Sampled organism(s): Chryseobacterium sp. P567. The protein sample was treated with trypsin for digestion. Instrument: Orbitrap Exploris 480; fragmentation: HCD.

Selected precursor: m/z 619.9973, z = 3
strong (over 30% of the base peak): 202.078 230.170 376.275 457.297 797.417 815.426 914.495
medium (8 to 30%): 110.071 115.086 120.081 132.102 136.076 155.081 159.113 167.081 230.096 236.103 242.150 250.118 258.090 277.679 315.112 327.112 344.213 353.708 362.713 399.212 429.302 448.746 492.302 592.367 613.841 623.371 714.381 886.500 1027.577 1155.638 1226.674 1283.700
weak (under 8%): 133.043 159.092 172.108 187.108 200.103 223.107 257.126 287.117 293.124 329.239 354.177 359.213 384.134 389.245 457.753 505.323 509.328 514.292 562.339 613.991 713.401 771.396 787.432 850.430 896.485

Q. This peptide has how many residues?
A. It contains 15 residues.

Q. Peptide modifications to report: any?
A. Yes, list a TMT 6/10/11-plex tag on the N-terminus, carbamidomethylation on C4 and carbamidomethylation on C12.

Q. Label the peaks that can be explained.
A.
132.102,y1 +L
344.213,b1 +[TMT6plex]-N
457.297,b2 +I
714.381,b4 +PC[Carbamidomethyl]
815.426,b5 +T
914.495,b6 +V
1027.577,b7 +I
1155.638,b8 +Q
1226.674,b9 +A
1283.700,b10 +G
797.417,b5-H2O
896.485,b6-H2O
429.302,a2
787.432,a5
886.500,a6
613.991,parent-H2O^3
257.126,int(QAG)
315.112,int(GPC[Carbamidomethyl])
354.177,int(QAGP)
133.043,imm C(cam)
230.170,intact tag

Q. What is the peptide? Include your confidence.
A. [TMT6plex]-NIPC[Carbamidomethyl]TVIQAGPC[Carbamidomethyl]SVL, almost certain

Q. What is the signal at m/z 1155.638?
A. The ion b8 accounts for m/z 1155.638: the first 8 residues (NIPCTVIQ), charge 1+.